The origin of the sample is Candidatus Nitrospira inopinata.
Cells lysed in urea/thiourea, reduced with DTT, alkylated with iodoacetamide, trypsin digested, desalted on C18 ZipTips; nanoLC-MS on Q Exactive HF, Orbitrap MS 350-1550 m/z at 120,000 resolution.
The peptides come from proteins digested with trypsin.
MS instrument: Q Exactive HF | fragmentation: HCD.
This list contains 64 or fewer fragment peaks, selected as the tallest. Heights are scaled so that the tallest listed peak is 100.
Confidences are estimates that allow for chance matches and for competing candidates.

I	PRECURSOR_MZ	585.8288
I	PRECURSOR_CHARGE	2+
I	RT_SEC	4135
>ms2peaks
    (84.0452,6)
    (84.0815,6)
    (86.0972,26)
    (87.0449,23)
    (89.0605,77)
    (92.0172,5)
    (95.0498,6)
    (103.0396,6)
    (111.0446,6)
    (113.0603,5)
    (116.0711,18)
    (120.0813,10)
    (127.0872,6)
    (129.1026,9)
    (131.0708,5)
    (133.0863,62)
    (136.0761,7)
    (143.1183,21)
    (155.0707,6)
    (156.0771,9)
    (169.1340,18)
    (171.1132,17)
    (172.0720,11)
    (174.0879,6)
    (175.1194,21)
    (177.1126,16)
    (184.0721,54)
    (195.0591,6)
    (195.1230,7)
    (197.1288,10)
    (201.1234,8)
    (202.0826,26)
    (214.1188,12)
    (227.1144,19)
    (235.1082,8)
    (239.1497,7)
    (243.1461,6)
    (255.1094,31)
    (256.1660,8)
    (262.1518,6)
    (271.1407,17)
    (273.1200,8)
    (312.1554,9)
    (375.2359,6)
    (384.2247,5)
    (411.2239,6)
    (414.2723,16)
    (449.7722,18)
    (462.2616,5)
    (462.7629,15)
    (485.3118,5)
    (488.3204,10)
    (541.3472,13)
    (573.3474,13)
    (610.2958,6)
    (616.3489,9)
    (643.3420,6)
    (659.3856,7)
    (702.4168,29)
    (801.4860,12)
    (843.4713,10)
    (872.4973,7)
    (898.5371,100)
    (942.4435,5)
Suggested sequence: [Carbamyl]-GTAPVDVILSR
Confidence: likely
Next best: nothing close
Peak identities: 86.0972 imm. L/I, 174.0879 a2, 175.1194 y1, 184.0721 b2-H2O, 202.0826 b2, 255.1094 b3-H2O, 262.1518 y2, 273.1200 b3, 312.1554 int(PVD), 375.2359 y3, 411.2239 int(PVDV), 449.7722 y8 2+, 488.3204 y4, 702.4168 y6, 801.4860 y7, 898.5371 y8